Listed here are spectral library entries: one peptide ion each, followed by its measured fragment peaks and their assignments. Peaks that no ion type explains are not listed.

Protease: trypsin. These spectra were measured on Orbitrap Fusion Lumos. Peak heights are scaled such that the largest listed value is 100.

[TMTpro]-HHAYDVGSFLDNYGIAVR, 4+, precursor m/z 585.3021
110.071; 10% [imm H]
120.080; 26% [imm F]
136.075; 35% [imm Y]
175.119; 16% [y1]
235.108; 6% [AY internal]
257.160; 5% [y2-NH3]
274.187; 5% [y2]
290.169; 25% [b2^2]
325.688; 33% [b3^2]
345.224; 24% [y3]
407.220; 18% [b4^2]
414.280; 6% [a1]
442.272; 24% [b1]
458.308; 15% [y4]
464.732; 99% [b5^2]
514.266; 44% [b6^2]
515.328; 74% [y5]
542.777; 41% [b7^2]
577.287; 100% [b8-H2O^2]
650.371; 11% [b3]
650.823; 23% [b9-H2O^2]
678.392; 8% [y6]
773.883; 12% [b11^2]
775.407; 5% [y7-NH3]
792.433; 12% [y7]
890.428; 17% [y8-NH3]
907.462; 23% [y8]
928.462; 6% [b5]
Confidence: 0.99